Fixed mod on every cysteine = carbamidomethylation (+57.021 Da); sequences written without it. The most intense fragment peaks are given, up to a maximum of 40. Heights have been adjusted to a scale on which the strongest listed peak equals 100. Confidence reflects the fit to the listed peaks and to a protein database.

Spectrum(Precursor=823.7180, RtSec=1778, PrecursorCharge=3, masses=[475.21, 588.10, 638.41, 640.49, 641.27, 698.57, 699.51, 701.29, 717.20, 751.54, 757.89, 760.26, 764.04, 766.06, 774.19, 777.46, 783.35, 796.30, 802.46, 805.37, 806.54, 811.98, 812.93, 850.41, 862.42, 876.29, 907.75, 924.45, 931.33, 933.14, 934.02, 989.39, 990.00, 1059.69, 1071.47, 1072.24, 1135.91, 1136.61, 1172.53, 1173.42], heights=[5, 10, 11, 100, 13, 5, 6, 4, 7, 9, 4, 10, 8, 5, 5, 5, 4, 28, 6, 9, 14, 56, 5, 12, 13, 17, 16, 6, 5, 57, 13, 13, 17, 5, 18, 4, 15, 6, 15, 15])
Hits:
1. QAEYINCPVDGPFKPDHYRY 0.90
Monoisotopic mass: 2468.1219 Da; Share of listed intensity explained: 54%; Cleavages seen: 8 of 19; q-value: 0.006; Protein: Adenosylhomocysteinase (Tb11.01.1350, Q383X0); Organism: Trypanosoma brucei; Order taken from the database: Q1-E3, P8-D10, G11-K14, P15-D16, H17-Y20
Peak assignments:
| m/z | ion |
|---|---|
| 475.21 | b4-NH3 |
| 638.41 | y4 |
| 640.49 | y10 2+ |
| 701.29 | b6-H2O |
| 796.30 | y13 2+ |
| 850.41 | y6 |
| 862.42 | b7-NH3 |
| 876.29 | y14 2+ |
| 933.14 | y15 2+ |
| 989.39 | y16 2+ |
| 1071.47 | y17 2+ |
| 1135.91 | y18 2+ or b19-H2O 2+ |
| 1172.53 | b10-H2O |

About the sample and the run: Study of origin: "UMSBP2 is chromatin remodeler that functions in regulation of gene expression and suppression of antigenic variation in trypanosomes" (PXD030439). Biological source: Trypanosoma brucei. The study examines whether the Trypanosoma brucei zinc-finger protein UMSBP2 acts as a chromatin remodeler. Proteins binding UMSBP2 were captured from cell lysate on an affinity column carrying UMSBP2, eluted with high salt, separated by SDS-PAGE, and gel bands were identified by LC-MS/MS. The digesting enzyme was trypsin. Tandem mass spectra were obtained on LTQ Orbitrap by means of CID fragmentation. Fragment tolerance: 0.5 m/z.